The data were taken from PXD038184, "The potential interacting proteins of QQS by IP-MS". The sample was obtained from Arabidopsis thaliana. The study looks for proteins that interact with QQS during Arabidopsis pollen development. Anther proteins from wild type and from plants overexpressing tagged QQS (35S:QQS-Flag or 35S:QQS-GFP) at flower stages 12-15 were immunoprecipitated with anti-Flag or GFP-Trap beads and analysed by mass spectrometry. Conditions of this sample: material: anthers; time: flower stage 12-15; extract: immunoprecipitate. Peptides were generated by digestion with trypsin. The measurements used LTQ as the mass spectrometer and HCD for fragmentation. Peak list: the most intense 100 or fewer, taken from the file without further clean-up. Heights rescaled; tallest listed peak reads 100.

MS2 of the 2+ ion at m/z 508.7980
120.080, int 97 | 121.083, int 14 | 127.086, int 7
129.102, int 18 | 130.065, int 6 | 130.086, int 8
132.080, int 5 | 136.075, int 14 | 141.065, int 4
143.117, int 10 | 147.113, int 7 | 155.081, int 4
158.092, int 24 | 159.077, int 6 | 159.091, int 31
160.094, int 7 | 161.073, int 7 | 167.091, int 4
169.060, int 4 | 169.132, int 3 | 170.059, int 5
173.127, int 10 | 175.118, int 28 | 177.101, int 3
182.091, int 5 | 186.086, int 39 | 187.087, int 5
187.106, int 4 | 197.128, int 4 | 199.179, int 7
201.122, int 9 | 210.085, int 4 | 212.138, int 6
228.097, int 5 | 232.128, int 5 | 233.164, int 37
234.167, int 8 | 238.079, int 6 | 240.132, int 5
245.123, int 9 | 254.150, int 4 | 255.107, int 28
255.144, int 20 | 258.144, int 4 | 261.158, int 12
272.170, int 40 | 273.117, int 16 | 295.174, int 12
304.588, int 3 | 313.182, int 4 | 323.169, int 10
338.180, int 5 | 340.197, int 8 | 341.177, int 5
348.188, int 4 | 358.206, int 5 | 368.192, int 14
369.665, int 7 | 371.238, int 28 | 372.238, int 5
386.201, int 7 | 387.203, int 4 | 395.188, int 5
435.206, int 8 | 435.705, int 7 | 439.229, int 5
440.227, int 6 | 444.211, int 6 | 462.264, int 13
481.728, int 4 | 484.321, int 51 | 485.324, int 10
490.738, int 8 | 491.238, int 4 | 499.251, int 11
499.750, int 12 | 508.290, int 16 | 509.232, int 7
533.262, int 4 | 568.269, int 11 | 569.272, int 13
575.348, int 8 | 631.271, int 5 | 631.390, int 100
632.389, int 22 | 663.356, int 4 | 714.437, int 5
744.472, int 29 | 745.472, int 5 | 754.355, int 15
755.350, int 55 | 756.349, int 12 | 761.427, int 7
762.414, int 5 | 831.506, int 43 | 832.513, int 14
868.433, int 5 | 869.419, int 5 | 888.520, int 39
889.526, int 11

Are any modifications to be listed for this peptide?
Yes. Present: carbamidomethylation on the N-terminus.

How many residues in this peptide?
Residues: 9.

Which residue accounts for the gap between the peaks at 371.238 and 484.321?
The difference is 113.083, which corresponds to leucine or isoleucine (L/I), residue mass 113.084.

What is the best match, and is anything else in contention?
[Carbamidomethyl]-AGSLFIVPR
How sure: 85%
Runners-up: another sequence or form (prob. 15%)

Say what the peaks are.
120.080,imm F
121.083,imm F M+1
158.092,a2
169.132,internal VP-CO
173.127,internal SL-CO
175.118,y1
186.086,b2
187.087,b2 M+1
197.128,internal VP
201.122,internal SL
233.164,internal LF-CO
234.167,internal LF-CO M+1
240.132,internal GSL-H2O
245.123,a3
255.107,b3-H2O
255.144,y2-NH3
258.144,internal GSL
261.158,internal LF
272.170,y2
273.117,b3
348.188,internal SLF
358.206,a4
368.192,b4-H2O
371.238,y3
372.238,y3 M+1
386.201,b4
387.203,b4 M+1
484.321,y4
485.324,y4 M+1
631.390,y5
632.389,y5 M+1
744.472,y6
745.472,y6 M+1
831.506,y7
832.513,y7 M+1
888.520,y8
889.526,y8 M+1

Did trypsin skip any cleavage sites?
No missed cleavages.

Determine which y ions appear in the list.
y1, y2, y3, y4, y5, y6, y7 and y8.